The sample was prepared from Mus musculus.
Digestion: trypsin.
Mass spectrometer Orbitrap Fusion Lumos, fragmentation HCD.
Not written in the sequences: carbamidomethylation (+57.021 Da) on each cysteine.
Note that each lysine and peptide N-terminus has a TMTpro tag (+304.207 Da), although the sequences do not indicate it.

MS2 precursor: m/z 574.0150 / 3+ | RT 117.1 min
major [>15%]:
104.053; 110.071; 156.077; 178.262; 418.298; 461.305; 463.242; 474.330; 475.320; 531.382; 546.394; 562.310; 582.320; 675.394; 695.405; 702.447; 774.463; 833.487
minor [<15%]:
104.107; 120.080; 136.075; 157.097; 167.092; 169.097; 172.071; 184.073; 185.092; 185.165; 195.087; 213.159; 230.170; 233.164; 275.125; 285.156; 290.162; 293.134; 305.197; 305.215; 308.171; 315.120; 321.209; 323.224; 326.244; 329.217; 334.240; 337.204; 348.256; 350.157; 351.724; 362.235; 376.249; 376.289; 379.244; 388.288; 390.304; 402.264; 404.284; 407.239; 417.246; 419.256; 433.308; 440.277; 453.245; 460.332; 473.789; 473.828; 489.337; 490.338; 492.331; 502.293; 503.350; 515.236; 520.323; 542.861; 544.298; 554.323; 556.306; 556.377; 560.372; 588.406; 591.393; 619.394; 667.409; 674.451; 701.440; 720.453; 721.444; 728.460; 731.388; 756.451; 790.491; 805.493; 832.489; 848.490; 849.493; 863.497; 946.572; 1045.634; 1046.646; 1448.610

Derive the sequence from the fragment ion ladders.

A neutral mass of 1719.023 Da follows from the precursor at m/z 574.0150 with charge 3+.

From the C-terminus, the y series, with water plus one proton (19.018) as its origin:
y1 156.077: +137.059 = H
y2 293.134: +137.057 = H
y3 350.157: +57.023 = G
y4 463.242: +113.085 = L/I
y5 562.310: +99.068 = V
y6 675.394: +113.084 = L/I
y7 774.463: +99.069 = V
The last y ion falls 945.57 short of MH+, which corresponds to a gap, left open

We read the b series from the N-terminus, starting from a proton (1.007):
b1 418.298: +417.291 = L/I with the terminal +304.21
b2 531.382: +113.084 = L/I
b3 588.406: +57.024 = G
b4 702.447: +114.041 = N
b5 833.487: +131.040 = M
b6 946.572: +113.085 = L/I
b7 1045.634: +99.062 = V

Peptide matched to the spectrum: LLGNMIVIVLGHH, computed mass 1719.019 Da. Note that the steps do not separate L from I.

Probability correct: 0.99
Ion assignments:
| m/z | ion |
|---|---|
| 156.077 | y1 |
| 293.134 | y2 |
| 350.157 | y3 |
| 463.242 | y4 |
| 562.310 | y5 |
| 675.394 | y6 |
| 774.463 | y7 |
| 418.298 | b1 |
| 531.382 | b2 |
| 588.406 | b3 |
| 702.447 | b4 |
| 833.487 | b5 |
| 946.572 | b6 |
| 1045.634 | b7 |
| 275.125 | y2-18 |
| 390.304 | a1 |
| 674.451 | a4 |
| 805.493 | a5 |
| 167.092 | internal GH-28 |
| 172.071 | internal GN |
| 185.165 | internal IV-28 |
| 195.087 | internal GH |
| 213.159 | internal IV |
| 285.156 | internal LGN |
| 308.171 | internal LGH |
| 326.244 | internal IVI |
| 407.239 | internal VLGH |
| 104.053 | M immonium |
| 110.071 | H immonium |
| 305.215 | tag ion |
| 1046.646 | b7+i |